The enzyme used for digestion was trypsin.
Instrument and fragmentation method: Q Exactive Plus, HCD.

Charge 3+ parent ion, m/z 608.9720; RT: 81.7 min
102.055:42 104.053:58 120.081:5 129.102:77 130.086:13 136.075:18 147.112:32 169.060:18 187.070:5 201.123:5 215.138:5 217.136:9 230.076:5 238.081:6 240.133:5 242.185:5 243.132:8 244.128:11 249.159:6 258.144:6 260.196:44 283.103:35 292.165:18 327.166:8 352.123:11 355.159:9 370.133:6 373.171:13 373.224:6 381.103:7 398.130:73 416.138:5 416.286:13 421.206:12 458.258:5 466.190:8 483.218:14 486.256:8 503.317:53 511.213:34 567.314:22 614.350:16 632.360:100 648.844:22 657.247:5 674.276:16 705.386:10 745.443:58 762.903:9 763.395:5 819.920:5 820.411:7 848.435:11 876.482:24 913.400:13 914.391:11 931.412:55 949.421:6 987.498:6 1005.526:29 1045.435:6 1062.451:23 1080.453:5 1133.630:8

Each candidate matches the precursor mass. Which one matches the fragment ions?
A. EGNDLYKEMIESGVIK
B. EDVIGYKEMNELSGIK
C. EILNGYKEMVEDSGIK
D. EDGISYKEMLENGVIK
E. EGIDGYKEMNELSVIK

Answer A: EGNDLYKEMIESGVIK. Matched b and y fragment ions: 20 for A, 3 for B, 4 for C, 4 for D and 6 for E.

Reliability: 99%
Labelled peaks: 147.112 y1 | 260.196 y2 | 416.286 y4 | 503.317 y5 | 632.360 y6 | 745.443 y7 | 373.224 y7^2 | 876.482 y8 | 1005.526 y9 | 1133.630 y10 | 567.314 y10^2 | 648.844 y11^2 | 705.386 y12^2 | 762.903 y13^2 | 819.920 y14^2 | 848.435 y15^2 | 187.070 b2 | 416.138 b4 | 949.421 b8 | 1080.453 b9 | 129.102 y1-H2O | 130.086 y1-NH3 | 242.185 y2-H2O | 614.350 y6-H2O | 169.060 b2-H2O | 283.103 b3-H2O | 398.130 b4-H2O | 511.213 b5-H2O | 674.276 b6-H2O | 931.412 b8-H2O | 1062.451 b9-H2O | 102.055 a1 | 215.138 internal IE-CO | 230.076 internal ND | 240.133 internal KE-H2O | 243.132 internal IE | 244.128 internal SGV | 258.144 internal KE | 292.165 internal YK | 373.171 internal ESGV | 421.206 internal YKE | 104.053 imm(M) | 136.075 imm(Y)